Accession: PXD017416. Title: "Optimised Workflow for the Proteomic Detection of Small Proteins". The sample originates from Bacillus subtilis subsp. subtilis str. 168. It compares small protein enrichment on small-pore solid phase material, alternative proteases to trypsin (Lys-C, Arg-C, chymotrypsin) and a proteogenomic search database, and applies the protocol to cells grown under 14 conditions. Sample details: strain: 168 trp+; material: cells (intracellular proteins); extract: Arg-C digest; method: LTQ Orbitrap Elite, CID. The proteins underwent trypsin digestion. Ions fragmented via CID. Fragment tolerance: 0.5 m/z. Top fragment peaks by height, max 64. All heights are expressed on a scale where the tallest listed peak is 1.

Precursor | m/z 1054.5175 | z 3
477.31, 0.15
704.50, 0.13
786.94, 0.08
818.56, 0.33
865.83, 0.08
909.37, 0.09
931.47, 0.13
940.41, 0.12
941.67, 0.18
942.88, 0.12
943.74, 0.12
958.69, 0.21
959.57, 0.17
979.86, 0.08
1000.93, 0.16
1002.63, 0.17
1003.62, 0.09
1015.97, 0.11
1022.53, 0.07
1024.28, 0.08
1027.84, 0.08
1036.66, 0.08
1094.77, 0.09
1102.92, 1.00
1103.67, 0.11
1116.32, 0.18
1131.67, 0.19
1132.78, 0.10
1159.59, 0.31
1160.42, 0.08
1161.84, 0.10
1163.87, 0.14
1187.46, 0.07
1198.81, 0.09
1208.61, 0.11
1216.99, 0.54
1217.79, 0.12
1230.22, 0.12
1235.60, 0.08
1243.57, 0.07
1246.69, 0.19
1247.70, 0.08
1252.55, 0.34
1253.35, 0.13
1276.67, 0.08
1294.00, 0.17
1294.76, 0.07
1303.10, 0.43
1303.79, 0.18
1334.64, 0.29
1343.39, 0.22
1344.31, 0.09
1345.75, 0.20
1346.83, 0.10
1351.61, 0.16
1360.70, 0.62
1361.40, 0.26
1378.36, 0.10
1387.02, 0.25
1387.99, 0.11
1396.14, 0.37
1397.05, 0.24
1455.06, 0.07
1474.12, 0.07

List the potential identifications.
ADNAADTADIGFDAQLKVVDEAINQVSSQR
Probability: 99%

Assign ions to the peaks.
477.31 y4, 704.50 y6, 818.56 y7, 931.47 y8, 1002.63 y9, 1131.67 y10, 1246.69 y11, 1345.75 y12, 1000.93 y18++, 1102.92 y20++, 1159.59 y21++, 1216.99 y22++, 1252.55 y23++, 1303.10 y24++, 1396.14 y26++, 909.37 b18++, 958.69 b19++, 1015.97 b20++, 1116.32 b22++, 1343.39 b26++, 940.41 b10-H2O, 1163.87 b23-H2O++, 1294.00 b25++ or y24-H2O++, 1387.02 b27++ or y26-H2O++, 1003.62 y9 iso1, 1132.78 y10 iso1, 1247.70 y11 iso1, 1346.83 y12 iso1

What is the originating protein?
Flagellin (hag, P02968), residues 203 to 232.

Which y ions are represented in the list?
y4, y6, y7, y8, y9, y10, y11, y12, y18, y20, y21, y22, y23, y24 and y26.

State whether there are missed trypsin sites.
The sequence shows 1: after K17.

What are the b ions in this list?
b18, b19, b20, b22 and b26.